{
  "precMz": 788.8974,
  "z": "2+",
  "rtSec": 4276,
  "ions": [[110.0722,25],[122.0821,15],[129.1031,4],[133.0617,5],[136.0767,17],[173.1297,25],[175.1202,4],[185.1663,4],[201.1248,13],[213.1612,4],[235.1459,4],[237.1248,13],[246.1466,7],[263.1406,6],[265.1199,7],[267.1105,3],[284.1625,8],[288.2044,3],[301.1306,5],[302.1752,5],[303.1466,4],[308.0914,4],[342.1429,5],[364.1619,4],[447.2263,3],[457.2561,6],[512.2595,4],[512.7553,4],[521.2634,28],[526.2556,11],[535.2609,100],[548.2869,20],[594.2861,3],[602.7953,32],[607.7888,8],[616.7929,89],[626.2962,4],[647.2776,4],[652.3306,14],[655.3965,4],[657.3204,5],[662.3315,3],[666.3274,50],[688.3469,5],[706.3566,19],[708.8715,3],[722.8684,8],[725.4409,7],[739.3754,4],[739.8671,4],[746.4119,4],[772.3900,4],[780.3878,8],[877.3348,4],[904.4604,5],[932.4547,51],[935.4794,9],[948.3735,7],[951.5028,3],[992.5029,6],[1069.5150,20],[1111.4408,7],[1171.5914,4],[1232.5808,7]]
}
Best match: YRLDGTPEHYVIN (99%)
PTMs: none
Monoisotopic mass: 1575.7682 Da
Matched intensity: 64%
Bond coverage: 7 of 12
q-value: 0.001
Observed mass: 1575.780 Da
Specificity: one end was not made by the enzyme
Labelled peaks: {"110.0722": "imm(H)", "133.0617": "y1", "136.0767": "imm(Y)", "185.1663": "internal VI-CO", "213.1612": "internal VI", "235.1459": "internal YV-CO", "246.1466": "y2", "263.1406": "internal YV", "267.1105": "internal EH", "301.1306": "internal HY", "303.1466": "b2-NH3", "364.1619": "internal PEH", "526.2556": "b9-H2O 2+", "535.2609": "b9 2+", "548.2869": "b4", "607.7888": "b10-H2O 2+", "616.7929": "b10 2+", "626.2962": "internal PEHYV", "657.3204": "b11-H2O 2+", "666.3274": "b11 2+", "688.3469": "b6-H2O", "706.3566": "b6", "722.8684": "b12 2+", "780.3878": "precursor-NH3 2+", "904.4604": "a8", "932.4547": "b8", "1069.5150": "b9", "1232.5808": "b10"}

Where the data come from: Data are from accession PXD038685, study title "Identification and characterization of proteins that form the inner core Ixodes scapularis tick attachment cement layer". The study's record names Ixodes scapularis and Oryctolagus cuniculus. Experimental condition: extract: urea protein extract, trypsin digest. Protein cleavage by trypsin. Instrument for these spectra: Q Exactive HF.